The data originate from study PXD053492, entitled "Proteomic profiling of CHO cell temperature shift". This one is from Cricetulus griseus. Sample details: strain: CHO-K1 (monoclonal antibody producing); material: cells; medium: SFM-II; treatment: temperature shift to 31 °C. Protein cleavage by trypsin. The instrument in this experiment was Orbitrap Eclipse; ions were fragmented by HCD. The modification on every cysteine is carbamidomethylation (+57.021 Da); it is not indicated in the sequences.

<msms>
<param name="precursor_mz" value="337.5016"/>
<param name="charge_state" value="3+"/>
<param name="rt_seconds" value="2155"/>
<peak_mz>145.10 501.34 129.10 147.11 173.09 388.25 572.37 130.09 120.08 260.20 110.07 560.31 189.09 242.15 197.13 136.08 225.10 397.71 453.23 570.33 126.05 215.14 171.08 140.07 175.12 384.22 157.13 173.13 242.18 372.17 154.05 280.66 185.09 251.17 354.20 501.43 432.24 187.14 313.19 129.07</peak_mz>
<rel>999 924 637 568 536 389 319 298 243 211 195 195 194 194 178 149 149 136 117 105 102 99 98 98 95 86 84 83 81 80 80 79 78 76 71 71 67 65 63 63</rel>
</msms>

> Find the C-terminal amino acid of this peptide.
Lysine, written K.

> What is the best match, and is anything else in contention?
SESHFYLK [99%]

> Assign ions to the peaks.
imm(H) at 110.07; imm(F) at 120.08; y1-H2O at 129.10; y1-NH3 at 130.09; imm(Y) at 136.08; y1 at 147.11; a2 at 189.09; y2-H2O at 242.18; y2 at 260.20; y5++ at 354.20; internal SHF at 372.17; y6++ at 397.71; y7-H2O++ at 453.23; y4 at 570.33

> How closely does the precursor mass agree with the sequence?
We calculate m/z 337.5029, so the error is -3.9 ppm.